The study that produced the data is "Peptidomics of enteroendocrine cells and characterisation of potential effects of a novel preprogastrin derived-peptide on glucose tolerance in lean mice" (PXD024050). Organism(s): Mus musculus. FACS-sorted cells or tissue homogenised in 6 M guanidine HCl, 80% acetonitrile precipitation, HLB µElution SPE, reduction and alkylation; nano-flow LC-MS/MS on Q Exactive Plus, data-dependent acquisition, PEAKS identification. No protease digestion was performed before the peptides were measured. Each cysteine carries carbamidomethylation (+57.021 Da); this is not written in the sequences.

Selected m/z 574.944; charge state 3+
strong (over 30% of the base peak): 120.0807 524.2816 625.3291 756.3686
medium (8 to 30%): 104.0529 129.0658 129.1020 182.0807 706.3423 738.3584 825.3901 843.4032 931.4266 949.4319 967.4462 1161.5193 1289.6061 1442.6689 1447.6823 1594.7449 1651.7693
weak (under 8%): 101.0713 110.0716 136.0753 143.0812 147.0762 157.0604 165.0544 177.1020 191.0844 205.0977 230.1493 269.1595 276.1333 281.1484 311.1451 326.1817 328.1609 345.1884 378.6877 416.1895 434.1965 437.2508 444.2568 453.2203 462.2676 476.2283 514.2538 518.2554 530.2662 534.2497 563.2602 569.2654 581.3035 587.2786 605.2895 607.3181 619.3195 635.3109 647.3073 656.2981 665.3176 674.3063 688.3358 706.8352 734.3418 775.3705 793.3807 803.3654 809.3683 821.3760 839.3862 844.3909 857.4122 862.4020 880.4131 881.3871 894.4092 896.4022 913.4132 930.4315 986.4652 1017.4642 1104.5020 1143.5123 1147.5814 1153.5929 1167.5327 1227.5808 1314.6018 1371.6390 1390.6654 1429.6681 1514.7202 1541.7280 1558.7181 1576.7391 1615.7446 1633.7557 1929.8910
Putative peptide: AGFGTKGSSSSMTSRVY
Confidence: very high
PTMs: none; Monoisotopic mass: 1721.8043 Da; Share of listed intensity explained: 76%; Measured neutral mass: 1721.810 Da; Order not shown by the fragments: none
Matched peaks: 182.0807 (y1), 281.1484 (y2), 437.2508 (y3), 524.2816 (y4), 625.3291 (y5), 756.3686 (y6), 378.6877 (y6^2), 843.4032 (y7), 930.4315 (y8), 1017.4642 (y9), 1104.5020 (y10), 1161.5193 (y11), 1289.6061 (y12), 1390.6654 (y13), 1447.6823 (y14), 1594.7449 (y15), 1651.7693 (y16), 129.0658 (b2), 276.1333 (b3), 619.3195 (b7), 706.3423 (b8), 793.3807 (b9), 880.4131 (b10), 967.4462 (b11), 1442.6689 (b15), 1541.7280 (b16), 607.3181 (y5-H2O), 738.3584 (y6-H2O), 825.3901 (y7-H2O), 913.4132 (y8-NH3), 1143.5123 (y11-H2O), 1429.6681 (y14-H2O), 1576.7391 (y15-H2O), 1633.7557 (y16-H2O), 416.1895 (b5-H2O), 688.3358 (b8-H2O), 775.3705 (b9-H2O), 862.4020 (b10-H2O), 949.4319 (b11-H2O), 101.0713 (a2), 569.2654 (parent-NH3^3), 177.1020 (int GF-CO), 205.0977 (int GF), 230.1493 (int TK), 345.1884 (int TSR), 444.2568 (int TSRV), 476.2283 (int MTSR), 104.0529 (immonium M), 120.0807 (immonium F), 136.0753 (immonium Y)